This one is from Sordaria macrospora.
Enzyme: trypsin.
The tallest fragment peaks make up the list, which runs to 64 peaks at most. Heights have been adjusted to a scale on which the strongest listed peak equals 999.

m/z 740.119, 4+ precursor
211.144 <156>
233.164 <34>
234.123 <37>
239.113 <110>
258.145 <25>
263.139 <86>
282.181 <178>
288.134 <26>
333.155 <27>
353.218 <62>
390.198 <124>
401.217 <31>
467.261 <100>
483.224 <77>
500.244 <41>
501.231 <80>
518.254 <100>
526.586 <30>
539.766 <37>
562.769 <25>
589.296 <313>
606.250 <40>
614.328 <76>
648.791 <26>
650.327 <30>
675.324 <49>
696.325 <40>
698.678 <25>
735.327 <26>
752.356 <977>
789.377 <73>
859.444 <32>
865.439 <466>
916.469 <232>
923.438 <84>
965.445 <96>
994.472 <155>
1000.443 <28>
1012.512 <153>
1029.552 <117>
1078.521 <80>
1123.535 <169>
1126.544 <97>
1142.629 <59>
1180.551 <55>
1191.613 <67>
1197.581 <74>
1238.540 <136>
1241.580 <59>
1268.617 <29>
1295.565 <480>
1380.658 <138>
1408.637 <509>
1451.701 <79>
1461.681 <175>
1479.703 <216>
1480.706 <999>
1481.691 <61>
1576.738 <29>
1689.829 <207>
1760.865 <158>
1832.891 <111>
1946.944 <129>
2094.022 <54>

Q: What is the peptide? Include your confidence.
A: THGVRDWAAEN(deam)GLAPLAANFIYAQNEK (0.98)

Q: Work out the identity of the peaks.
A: 752.356 = y6; 1408.637 = b13; 1295.565 = b12; 865.439 = y7; 589.296 = y5; 916.469 = b18(2+); 1479.703 = b14; 1689.829 = b16; 282.181 = internal LAP; 1461.681 = b14-18; 1123.535 = b10; 1760.865 = b17; 211.144 = internal PL; 994.472 = b9; 1012.512 = y8; 1380.658 = a13; 1238.540 = b11; 1946.944 = y18-17; 390.198 = y3; 239.113 = b2; 467.261 = internal PLAAN; 518.254 = y4; 1126.544 = y9; 923.438 = b8; 501.231 = y4-17; 1451.701 = a14; 614.328 = internal PLAANF; 1197.581 = y10; 353.218 = internal APLA; 1180.551 = y10-17; 500.244 = y4-18; 696.325 = b13-17(2+); 1268.617 = y11; 1576.738 = b15; 333.155 = internal ANF; 735.327 = y6-17; 258.145 = y2-18

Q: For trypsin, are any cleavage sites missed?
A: It contains 1, located after R5.

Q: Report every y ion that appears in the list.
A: y3, y4, y5, y6, y7, y8, y9, y10 and y11.